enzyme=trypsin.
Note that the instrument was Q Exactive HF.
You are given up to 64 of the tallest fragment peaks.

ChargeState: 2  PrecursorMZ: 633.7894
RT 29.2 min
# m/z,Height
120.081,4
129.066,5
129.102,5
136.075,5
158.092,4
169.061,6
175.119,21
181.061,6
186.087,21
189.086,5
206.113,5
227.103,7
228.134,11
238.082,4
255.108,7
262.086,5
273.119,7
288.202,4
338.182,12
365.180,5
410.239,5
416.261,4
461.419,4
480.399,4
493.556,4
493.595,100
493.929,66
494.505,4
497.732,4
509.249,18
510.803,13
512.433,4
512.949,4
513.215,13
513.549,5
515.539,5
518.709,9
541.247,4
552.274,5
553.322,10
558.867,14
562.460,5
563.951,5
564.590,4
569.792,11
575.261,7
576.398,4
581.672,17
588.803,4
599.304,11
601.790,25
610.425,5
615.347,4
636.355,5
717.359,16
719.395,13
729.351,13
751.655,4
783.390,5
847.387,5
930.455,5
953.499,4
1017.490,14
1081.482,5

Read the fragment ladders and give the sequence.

The uncharged mass of the precursor at m/z 633.7894 (2+) is 1265.564 Da.

We read the y series from the C-terminus, starting from water plus a proton (19.018):
y1 175.119: +156.101 = R
y2 288.202: +113.083 = L/I
y3 416.261: +128.059 = Q
y4 553.322: +137.061 = H
y6 847.387: +294.065 = perhaps M(+15.99) + M(+15.99)
y8 1081.482: +234.095 = a gap that may be A + Y, or F + S, or H + P (this step gives no order)
From the last y ion up to MH+: 185.09 = a gap that may be A + N, or G + Q (this step gives no order)

b series from the N-terminal end, starting value H+ (1.007):
b2 186.087: +185.080 = a gap that may be A + N, or G + Q (this step gives no order)
b3 273.119: +87.032 = S

b 273.119 plus y 847.387 differs from the neutral mass plus two protons by 147.07 = F

Result: <gap 185.080>SF<gap 294.065>HQLR, incomplete where a mass is shown. Leu and Ile weigh the same, so both are written L.

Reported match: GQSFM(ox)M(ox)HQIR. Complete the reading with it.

The gap of 185.080 is GQ, calculated 185.080.
The gap of 294.065 is M(ox)M(ox), calculated 294.071.
The whole peptide comes to 1265.565 Da, against 1265.564 measured.

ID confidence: firm, 99%
Assigned peaks: 601.790 is precursor-CH4SO++; 175.119 is y1; 186.087 is b2; 509.249 is y8-CH4SO++; 1017.490 is y8-CH4SO; 553.322 is y4; 273.119 is b3; 255.108 is b3-H2O; 169.061 is b2-NH3; 1081.482 is y8; 783.390 is y6-CH4SO; 930.455 is y7-CH4SO; 636.355 is y5-CH4SO; 847.387 is y6; 288.202 is y2; 158.092 is a2; 541.247 is y8++; 120.081 is immonium F; 416.261 is y3; 497.732 is y7++